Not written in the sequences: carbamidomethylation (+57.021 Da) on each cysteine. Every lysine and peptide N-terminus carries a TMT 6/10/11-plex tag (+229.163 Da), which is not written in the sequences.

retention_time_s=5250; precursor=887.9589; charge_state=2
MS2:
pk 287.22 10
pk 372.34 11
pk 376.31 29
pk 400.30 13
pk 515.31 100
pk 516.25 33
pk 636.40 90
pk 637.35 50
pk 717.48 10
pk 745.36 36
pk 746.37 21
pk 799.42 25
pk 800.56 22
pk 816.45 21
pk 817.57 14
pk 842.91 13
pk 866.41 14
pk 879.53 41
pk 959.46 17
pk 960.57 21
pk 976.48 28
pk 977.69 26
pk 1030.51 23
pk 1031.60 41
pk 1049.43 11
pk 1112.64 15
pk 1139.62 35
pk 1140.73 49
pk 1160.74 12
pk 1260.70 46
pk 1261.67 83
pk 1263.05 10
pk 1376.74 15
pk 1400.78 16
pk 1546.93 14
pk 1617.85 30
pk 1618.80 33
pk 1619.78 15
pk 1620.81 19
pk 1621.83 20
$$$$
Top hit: GIDTEACYPYK
Probability correct: 99%
Other possibilities: n/a
Mods: only the fixed ones
Chemical formula: C74[13C]8H125N15[15N]2O24S
Calculated monoisotopic mass: 1773.9013 Da
Error: +1.1 ppm
Backbone bonds with an ion: 8 of 10
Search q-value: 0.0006
Neutral mass: 1773.903 Da
Stretches of unproven order: T4-E5, P9-Y10
Peak annotations: 287.22 -> b1 | 372.34 -> a2 | 376.31 -> y1 | 400.30 -> b2 | 515.31 -> b3 | 516.25 -> b3+i | 636.40 -> y3 | 745.36 -> b5 | 746.37 -> b5+i | 799.42 -> y4 | 816.45 -> b6 | 959.46 -> y5 | 976.48 -> b7 | 1030.51 -> y6 | 1139.62 -> b8 | 1260.70 -> y8

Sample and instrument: The sample analysed here came from Paratrimastix pyriformis. Sample conditions: material: cells; tmt channels: differential centrifugation subcellular fractions (LOPIT). Cleavage enzyme: trypsin. Fragmentation: CID; instrument: Orbitrap Fusion. Fragment m/z values are accurate only to about 0.5.